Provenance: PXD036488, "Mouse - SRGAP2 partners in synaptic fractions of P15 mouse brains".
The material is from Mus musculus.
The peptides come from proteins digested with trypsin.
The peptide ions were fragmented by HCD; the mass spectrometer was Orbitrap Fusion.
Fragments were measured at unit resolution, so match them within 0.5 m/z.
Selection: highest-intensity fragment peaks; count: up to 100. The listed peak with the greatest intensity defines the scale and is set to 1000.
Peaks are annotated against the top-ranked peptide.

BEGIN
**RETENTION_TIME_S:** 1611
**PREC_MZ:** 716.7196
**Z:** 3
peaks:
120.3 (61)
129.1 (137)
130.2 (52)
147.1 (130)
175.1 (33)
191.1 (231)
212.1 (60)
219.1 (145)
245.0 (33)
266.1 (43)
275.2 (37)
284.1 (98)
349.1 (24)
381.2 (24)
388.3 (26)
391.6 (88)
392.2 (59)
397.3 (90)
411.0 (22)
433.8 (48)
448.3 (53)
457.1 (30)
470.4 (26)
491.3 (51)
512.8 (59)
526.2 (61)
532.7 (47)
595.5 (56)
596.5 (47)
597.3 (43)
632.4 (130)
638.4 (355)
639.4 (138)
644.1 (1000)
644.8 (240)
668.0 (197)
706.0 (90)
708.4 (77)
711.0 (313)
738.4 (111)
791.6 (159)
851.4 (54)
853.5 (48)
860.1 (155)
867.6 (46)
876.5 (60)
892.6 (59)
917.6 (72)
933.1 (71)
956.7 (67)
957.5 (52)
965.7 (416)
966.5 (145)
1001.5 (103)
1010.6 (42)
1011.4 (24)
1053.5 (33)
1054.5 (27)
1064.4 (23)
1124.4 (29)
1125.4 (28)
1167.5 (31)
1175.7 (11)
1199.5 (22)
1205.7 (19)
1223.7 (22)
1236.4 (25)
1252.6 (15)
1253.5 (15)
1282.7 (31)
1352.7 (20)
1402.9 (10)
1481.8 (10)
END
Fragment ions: [(147.1, "y1 +K"), (284.1, "y2 +H"), (397.3, "y3 +L"), (526.2, "y4 +E"), (639.4, "y5 +I"), (738.4, "y6 +V"), (433.8, "y7++ +K"), (491.3, "y8++ +D"), (1223.7, "y10 +LE"), (1352.7, "y11 +E"), (791.6, "y13++ +TK"), (860.1, "y14++ +H"), (965.7, "y16++ +PN"), (644.1, "y16+++"), (219.1, "b2 +FA"), (1167.5, "b10"), (1282.7, "b11 +D"), (706.0, "b12++ +K"), (876.5, "b15++ +VIE"), (933.1, "b16++ +L"), (129.1, "y1-H2O"), (266.1, "y2-H2O"), (191.1, "a2"), (1001.5, "b17++ or y17++"), (711.0, "prec-H2O+++")]
Matches:
1) FAPNHTKELEDKVIELHK: 99%
Mods: none
Chemical formula: C97H154N26O29
Calculated monoisotopic mass: 2147.1375 Da
Mass error: -0.2 ppm
Intensity explained: 58%
Bond coverage: 13 of 17
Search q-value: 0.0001
Precursor neutral mass: 2147.137 Da